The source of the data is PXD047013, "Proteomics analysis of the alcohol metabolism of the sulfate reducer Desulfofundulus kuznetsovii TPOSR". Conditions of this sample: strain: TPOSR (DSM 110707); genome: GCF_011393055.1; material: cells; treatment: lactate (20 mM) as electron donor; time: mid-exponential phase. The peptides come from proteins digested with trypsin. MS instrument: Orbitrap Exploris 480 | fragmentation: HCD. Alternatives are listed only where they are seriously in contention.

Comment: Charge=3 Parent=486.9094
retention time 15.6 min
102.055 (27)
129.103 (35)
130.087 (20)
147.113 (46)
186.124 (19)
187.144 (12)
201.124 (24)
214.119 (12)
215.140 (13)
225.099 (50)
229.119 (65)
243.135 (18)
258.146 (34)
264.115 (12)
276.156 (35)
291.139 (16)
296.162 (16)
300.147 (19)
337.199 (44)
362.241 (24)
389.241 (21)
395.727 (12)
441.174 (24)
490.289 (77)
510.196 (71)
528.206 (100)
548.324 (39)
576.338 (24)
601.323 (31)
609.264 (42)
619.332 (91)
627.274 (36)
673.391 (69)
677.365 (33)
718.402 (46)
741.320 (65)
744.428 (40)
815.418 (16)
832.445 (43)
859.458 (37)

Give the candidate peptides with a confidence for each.
SHSESVNVETIEK
ID confidence: 99%
Could also be: none close

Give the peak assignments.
[(147.113, "y1"), (276.156, "y2"), (389.241, "y3"), (490.289, "y4"), (619.332, "y5"), (718.402, "y6"), (832.445, "y7"), (225.099, "b2"), (441.174, "b4"), (528.206, "b5"), (627.274, "b6"), (741.320, "b7"), (129.103, "y1-H2O"), (130.087, "y1-NH3"), (258.146, "y2-H2O"), (601.323, "y5-H2O"), (815.418, "y7-NH3"), (510.196, "b5-H2O"), (609.264, "b6-H2O"), (186.124, "internal VN-CO"), (187.144, "internal TI-CO"), (201.124, "internal VE-CO"), (214.119, "internal VN"), (215.140, "internal TI"), (229.119, "internal VE"), (243.135, "internal IE"), (102.055, "Imm-E")]